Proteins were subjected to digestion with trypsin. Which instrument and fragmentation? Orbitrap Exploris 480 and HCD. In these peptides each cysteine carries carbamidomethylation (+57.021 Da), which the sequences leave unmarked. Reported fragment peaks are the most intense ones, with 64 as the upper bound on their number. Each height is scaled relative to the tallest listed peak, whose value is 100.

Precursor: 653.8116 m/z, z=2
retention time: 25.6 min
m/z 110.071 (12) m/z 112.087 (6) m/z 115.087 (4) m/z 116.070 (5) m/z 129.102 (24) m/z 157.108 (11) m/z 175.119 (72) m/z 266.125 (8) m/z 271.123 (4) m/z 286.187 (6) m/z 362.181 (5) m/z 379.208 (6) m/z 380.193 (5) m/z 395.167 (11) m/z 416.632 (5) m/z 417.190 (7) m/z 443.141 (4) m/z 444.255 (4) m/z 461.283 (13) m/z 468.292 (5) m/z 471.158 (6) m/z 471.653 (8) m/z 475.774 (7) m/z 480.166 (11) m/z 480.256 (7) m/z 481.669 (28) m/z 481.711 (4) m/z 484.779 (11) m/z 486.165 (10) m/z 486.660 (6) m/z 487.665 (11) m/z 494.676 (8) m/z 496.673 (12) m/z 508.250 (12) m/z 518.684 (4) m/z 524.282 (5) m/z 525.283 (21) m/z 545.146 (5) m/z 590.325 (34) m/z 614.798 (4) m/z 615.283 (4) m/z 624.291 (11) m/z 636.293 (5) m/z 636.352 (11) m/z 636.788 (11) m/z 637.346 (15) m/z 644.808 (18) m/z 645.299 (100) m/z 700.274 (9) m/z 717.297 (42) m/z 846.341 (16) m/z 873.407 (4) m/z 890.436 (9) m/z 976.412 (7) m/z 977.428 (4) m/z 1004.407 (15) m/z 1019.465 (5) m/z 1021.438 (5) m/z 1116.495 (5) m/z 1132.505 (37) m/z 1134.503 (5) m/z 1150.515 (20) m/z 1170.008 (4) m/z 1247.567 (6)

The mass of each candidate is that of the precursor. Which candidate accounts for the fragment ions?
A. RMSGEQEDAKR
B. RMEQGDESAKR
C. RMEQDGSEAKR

Answer B: RMEQGDESAKR.

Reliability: 99%
Labelled peaks: 112.087 (immonium R-NH3) | 157.108 (y1-H2O) | 175.119 (y1) | 271.123 (b2-NH3) | 286.187 (y2-NH3) | 417.190 (b3) | 444.255 (y4-NH3) | 461.283 (y4) | 590.325 (y5) | 644.808 (precursor-H2O^2) | 645.299 (precursor-NH3^2) | 700.274 (b6-NH3) | 717.297 (b6) | 846.341 (b7) | 873.407 (y8-NH3) | 890.436 (y8) | 976.412 (a9) | 1004.407 (b9) | 1019.465 (y9) | 1132.505 (b10) | 1150.515 (y10)